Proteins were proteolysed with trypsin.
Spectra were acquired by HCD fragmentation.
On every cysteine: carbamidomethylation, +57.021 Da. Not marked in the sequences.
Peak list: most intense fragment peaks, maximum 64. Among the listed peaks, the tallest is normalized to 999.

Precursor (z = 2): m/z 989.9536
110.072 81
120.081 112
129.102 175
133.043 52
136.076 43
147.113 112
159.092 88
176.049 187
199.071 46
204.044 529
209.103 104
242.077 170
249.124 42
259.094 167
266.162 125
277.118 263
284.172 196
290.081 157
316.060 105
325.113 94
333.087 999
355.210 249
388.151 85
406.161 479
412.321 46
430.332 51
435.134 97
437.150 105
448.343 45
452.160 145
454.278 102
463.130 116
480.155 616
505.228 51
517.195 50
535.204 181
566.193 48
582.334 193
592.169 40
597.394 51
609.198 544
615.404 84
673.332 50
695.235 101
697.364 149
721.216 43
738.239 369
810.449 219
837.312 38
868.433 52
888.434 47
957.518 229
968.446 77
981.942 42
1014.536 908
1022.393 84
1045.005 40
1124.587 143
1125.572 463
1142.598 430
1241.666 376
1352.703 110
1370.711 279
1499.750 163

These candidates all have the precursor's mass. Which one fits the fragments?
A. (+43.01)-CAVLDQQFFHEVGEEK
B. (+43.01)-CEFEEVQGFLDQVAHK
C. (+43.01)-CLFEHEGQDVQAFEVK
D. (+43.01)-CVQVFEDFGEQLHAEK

Answer: B

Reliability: almost certain
Interpreted peaks: b2 = 333.09 | y9 = 1014.54 | b3 = 480.16 | b4 = 609.20 | b1 = 204.04 | int. EFE = 406.16 | y10-NH3 = 1125.57 | y10 = 1142.60 | y11 = 1241.67 | b5 = 738.24 | y12 = 1370.71 | int. EF = 277.12 | y3 = 355.21 | y8 = 957.52 | y7 = 810.45 | y2 = 284.17 | y5 = 582.33 | a1 = 176.05 | int. EFEE = 535.20 | y1-H2O = 129.10 | int. EE = 259.09 | y13 = 1499.75 | y6 = 697.36 | a3 = 452.16 | y10-H2O = 1124.59 | y2-H2O = 266.16 | imm. F = 120.08 | y1 = 147.11 | y12-H2O = 1352.70 | int. AH = 209.10 | y4 = 454.28 | int. EFE-H2O = 388.15 | b8 = 1022.39 | imm. H = 110.07 | imm. C(cam) = 133.04 | int. FEEV = 505.23 | y15²⁺ = 888.43 | int. EF-CO = 249.12 | b6 = 837.31